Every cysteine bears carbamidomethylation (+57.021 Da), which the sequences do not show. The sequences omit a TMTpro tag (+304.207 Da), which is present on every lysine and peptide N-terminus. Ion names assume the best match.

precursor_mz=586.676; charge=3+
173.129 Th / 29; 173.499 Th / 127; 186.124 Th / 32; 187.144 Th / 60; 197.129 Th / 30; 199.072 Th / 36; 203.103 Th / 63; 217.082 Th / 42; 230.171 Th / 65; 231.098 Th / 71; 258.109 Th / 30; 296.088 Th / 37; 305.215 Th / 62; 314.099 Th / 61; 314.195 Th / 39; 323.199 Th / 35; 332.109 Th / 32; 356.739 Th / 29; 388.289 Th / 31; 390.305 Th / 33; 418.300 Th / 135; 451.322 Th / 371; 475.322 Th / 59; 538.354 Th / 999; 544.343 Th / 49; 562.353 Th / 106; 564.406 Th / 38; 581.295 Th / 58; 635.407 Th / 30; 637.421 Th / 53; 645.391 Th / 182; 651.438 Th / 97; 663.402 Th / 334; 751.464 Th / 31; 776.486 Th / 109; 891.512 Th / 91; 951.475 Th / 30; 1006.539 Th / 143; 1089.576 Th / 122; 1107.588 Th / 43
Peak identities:
* 199.072 = int DT-18
* 217.082 = int DT
* 305.215 = tag ion
* 314.099 = int DDT-18
* 332.109 = int DDT
* 390.305 = a1
* 418.300 = b1
* 451.322 = y1
* 475.322 = b2
* 538.354 = y2
* 544.343 = b3-18
* 562.353 = b3
* 635.407 = a4
* 645.391 = b4-18
* 651.438 = y3
* 663.402 = b4
* 776.486 = b5
* 891.512 = b6
* 1006.539 = b7
* 1089.576 = b8-18
* 1107.588 = b8
Shortlist:
  IGSTIDDTISK | high, 99%
PTMs: only the fixed ones
Chemical formula: C64[13C]14H134N14[15N]4O26
Explained intensity: 78%
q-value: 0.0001
Species: Mus musculus
Neutral mass: 1757.006 Da
Order not shown by the fragments: none

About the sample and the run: Sampled organism(s): Mus musculus. Proteins were subjected to digestion with trypsin. The measurements used Orbitrap Fusion as the mass spectrometer and HCD for fragmentation.